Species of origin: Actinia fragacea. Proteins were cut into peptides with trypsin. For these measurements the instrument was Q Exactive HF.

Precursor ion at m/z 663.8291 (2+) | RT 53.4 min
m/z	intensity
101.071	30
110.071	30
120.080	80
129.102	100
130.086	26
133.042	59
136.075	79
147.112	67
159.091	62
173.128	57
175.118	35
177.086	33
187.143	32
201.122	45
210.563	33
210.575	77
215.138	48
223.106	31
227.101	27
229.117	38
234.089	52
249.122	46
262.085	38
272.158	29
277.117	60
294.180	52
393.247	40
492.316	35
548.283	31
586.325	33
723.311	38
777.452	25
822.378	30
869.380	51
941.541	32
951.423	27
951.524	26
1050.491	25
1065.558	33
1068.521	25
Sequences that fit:
#1 C[Carbamidomethyl]TNSSWVVVFK [99%]
Formula: C60H91N15O17S | Theoretical neutral mass: 1325.6438 Da | Backbone bonds with an ion: 6 of 10 | Source protein: Phosphatidylinositol-binding clathrin assembly protein LAP-like (LOC116291322, A0A6P8HNZ9) | Stretches of unproven order: C1-T2, S4-V7
Interpreted peaks:
129.102 → y1-H2O
120.080 → F immonium
147.112 → y1
159.091 → W immonium
133.042 → a1
294.180 → y2
234.089 → a2
393.247 → y3
262.085 → b2
492.316 → y4
1065.558 → y9
951.524 → y8
130.086 → y1-NH3